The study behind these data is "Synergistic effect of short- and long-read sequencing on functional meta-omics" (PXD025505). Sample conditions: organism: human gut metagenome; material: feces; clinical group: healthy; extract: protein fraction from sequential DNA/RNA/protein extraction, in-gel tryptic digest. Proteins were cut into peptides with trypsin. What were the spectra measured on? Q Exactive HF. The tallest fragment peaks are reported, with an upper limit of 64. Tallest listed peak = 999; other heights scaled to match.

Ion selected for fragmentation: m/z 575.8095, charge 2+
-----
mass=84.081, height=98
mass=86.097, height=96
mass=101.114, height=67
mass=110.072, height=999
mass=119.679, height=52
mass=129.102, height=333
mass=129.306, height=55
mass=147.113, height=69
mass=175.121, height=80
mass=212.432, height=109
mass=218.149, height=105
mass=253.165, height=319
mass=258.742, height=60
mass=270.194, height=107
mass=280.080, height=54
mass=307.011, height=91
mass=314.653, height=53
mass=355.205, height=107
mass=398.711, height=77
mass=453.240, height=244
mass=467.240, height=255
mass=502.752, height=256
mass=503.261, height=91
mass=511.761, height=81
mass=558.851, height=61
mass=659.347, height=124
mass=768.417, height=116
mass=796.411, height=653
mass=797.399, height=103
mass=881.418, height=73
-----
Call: IRPYEHHAK (0.98)
Calculated monoisotopic mass: 1149.6043 Da; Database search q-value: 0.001; Measured neutral mass: 1149.604 Da; Order not shown by the fragments: I1-R2, P3-E5
Marked peaks: y1 147.113 | y2 218.149 | y3 355.205 | y7 881.418 | b2 270.194 | b5 659.347 | b6 796.411 | b6^2+ 398.711 | b7^2+ 467.240 | b8^2+ 502.752 | y1-18 129.102 | b2-17 253.165 | a6 768.417 | imm(K-17) 84.081 | imm(L/I) 86.097 | imm(H) 110.072